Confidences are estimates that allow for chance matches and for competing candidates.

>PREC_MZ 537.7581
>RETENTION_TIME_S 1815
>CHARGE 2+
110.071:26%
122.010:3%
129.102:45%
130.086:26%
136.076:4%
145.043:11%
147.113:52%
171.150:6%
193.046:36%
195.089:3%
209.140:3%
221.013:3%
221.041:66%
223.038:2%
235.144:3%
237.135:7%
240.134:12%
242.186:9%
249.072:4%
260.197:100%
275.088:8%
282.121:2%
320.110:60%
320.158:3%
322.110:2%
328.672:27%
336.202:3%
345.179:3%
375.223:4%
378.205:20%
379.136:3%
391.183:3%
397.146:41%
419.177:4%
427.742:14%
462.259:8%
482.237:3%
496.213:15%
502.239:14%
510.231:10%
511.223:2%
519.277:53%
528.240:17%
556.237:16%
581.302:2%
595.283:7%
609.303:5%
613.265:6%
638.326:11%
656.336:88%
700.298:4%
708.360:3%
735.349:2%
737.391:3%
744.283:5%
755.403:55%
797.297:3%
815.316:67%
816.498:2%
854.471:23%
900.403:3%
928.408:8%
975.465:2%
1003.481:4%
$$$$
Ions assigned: y1 147.113; y2 260.197; y3 375.223; y4 462.259; y5 519.277; y6 656.336; y6(2+) 328.672; y7 755.403; y7(2+) 378.205; y8 854.471; y8(2+) 427.742; y9 1003.481; y9(2+) 502.239; b2 221.041; b3 320.110; b4 419.177; b5 556.237; b6 613.265; b7 700.298; b8 815.316; b9 928.408; y1-H2O 129.102; y1-NH3 130.086; y2-H2O 242.186; y6-H2O 638.326; y6-NH3(2+) 320.158; y7-H2O 737.391; a2 193.046; a4 391.183; a5 528.240; a9 900.403; internal HG 195.089; internal VH-CO 209.140; internal VH 237.135; internal C[+45.9877]V 249.072; internal HGS 282.121; internal VVH 336.202; internal HGSD 397.146; imm. H 110.071
Shortlist:
1. AC[+45.9877]VVHGSDLK - secure
Elemental formula: C44H75N13O14S2; Calculated monoisotopic mass: 1073.4998 Da; Share of listed intensity explained: 88%; Backbone bonds with an ion: 9 of 9; Neutral mass: 1073.502 Da

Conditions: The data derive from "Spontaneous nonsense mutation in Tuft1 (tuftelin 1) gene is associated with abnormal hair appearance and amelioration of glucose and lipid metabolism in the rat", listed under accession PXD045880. Origin (species): Rattus norvegicus. Experimental condition: strain: BXH6 recombinant inbred; material: liver; genotype: wild type. The peptides come from proteins digested with trypsin. Run on Orbitrap Exploris 480, fragmented with HCD.